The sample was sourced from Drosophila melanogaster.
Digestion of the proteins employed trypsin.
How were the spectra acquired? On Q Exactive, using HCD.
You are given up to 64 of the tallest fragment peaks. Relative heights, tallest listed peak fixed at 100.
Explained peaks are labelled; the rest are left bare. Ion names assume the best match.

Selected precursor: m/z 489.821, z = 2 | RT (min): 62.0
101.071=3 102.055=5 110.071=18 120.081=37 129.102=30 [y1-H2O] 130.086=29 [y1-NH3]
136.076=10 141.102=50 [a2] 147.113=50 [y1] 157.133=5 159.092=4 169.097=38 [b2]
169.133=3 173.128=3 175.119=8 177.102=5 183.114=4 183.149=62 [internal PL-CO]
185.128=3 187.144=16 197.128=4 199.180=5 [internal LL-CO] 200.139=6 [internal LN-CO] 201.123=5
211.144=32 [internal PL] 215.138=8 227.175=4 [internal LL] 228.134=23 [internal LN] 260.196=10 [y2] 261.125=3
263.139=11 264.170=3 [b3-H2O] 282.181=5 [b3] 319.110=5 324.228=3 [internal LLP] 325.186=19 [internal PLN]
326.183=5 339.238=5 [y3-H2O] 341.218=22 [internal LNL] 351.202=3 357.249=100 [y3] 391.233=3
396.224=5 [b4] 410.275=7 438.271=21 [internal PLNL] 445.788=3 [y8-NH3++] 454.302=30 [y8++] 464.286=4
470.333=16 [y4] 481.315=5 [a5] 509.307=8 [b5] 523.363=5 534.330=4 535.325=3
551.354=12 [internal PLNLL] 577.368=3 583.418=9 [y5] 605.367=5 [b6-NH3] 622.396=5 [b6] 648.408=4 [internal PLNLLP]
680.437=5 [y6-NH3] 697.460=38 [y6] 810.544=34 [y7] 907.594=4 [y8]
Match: APLNLLPIK
Est. probability: 99%
Elemental formula: C47H83N11O11
Monoisotopic mass: 977.6274 Da
Share of listed intensity explained: 78%
Bond coverage: 8 of 8
From protein: Rabaptin-5-associated exchange factor for Rab5 (Rabex-5, Q9W0H9)
Protein's organism: Drosophila melanogaster